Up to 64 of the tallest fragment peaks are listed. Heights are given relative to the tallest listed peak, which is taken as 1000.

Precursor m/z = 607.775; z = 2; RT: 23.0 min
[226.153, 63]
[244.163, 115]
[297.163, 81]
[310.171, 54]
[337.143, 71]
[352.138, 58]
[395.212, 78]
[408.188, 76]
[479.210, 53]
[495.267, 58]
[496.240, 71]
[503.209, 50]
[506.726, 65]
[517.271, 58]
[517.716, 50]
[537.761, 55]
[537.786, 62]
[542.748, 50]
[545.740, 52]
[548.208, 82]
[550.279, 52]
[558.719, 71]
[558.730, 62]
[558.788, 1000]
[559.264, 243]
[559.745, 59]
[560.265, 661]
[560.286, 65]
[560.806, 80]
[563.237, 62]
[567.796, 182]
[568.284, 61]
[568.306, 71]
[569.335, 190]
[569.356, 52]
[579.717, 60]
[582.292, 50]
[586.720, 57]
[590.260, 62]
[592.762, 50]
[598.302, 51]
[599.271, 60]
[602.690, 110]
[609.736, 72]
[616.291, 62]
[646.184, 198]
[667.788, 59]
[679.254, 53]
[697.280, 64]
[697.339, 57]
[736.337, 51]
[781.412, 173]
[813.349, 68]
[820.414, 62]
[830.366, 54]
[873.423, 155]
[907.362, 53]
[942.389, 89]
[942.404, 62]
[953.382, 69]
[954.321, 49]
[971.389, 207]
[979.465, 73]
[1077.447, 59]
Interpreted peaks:
| m/z | ion |
|---|---|
| 244.163 | y2 |
| 820.414 | y7 |
| 971.389 | b8 |
| 226.153 | y2-H2O |
| 297.163 | b3-H3PO4 |
| 598.302 | b6-H3PO4 |
| 679.254 | b6-NH3 |
| 873.423 | b8-H3PO4 |
| 953.382 | b8-H2O |
| 558.788 | precursor-H3PO4(2+) |
| 599.271 | precursor-NH3(2+) |
Suggested sequence: RAS[Phospho]DSVFQPK
Probability correct: 75%
Lower-ranked matches: RASDS[Phospho]VFQPK, probability 15%
Positional isomers that this scan does not fully resolve.
Source protein: Protein prune homolog 2 (PRUNE2, Q8WUY3)
Protein's organism: Homo sapiens
Observed mass: 1213.535 Da

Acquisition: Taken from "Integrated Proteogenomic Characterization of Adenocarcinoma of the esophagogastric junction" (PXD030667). Source organism: Homo sapiens. Proteolysis: trypsin. The instrument was autoflex.